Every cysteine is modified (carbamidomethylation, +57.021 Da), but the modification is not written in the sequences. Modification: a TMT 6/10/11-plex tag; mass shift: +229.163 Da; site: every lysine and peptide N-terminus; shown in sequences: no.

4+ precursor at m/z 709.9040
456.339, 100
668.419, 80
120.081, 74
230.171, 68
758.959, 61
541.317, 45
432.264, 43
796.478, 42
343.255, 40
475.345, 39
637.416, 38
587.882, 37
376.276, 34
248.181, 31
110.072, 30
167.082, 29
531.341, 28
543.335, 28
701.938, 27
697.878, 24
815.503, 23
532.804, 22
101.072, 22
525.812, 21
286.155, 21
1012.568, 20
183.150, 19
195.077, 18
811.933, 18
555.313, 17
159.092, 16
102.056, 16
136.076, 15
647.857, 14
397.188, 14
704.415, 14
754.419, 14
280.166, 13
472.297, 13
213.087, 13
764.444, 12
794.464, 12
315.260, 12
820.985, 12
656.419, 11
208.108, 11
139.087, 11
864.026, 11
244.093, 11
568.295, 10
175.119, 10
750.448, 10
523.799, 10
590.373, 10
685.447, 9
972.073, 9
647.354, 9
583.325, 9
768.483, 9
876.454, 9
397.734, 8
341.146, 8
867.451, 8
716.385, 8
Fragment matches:
y1 376.276
y2 475.345
y3 590.373
y4 704.415
y5^2 531.341
y6^2 587.882
y7^2 637.416
y8^2 701.938
y9^2 758.959
y10^2 815.503
y11^2 864.026
b1 343.255
b2 456.339
b4 668.419
b5 796.478
y9-17^2 750.448
y13-98^2 972.073
b7-98 1012.568
a1 315.260
a5 768.483
int. PD 213.087
int. DQ 244.093
int. PDQ 341.146
Q immonium 101.072
E immonium 102.056
F immonium 120.081
whole tag 230.171
Best match: ILPDQFS[Phospho]PLNEVLKNDVK (very high, 99%)
Modifications: phosphorylation on S7
Molecular formula: C118[13C]12H214N26[15N]3O38P
Monoisotopic mass: 2835.5756 Da
Error: +4.0 ppm
Matched intensity: 58%
Protein: DmX-like protein 1 (Dmxl1, Q6PNC0)
Position in protein: 2993-3010
Species: Mus musculus
Observed mass: 2835.587 Da
Order not shown by the fragments: P3-D4, F6-S7

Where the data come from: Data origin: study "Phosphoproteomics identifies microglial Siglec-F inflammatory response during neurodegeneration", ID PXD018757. Sampled organism(s): Mus musculus. Sample conditions: method: TMT labelled, phosphopeptide enrichment, LC-MS/MS. Protein cleavage by trypsin. MS/MS fragmentation: HCD.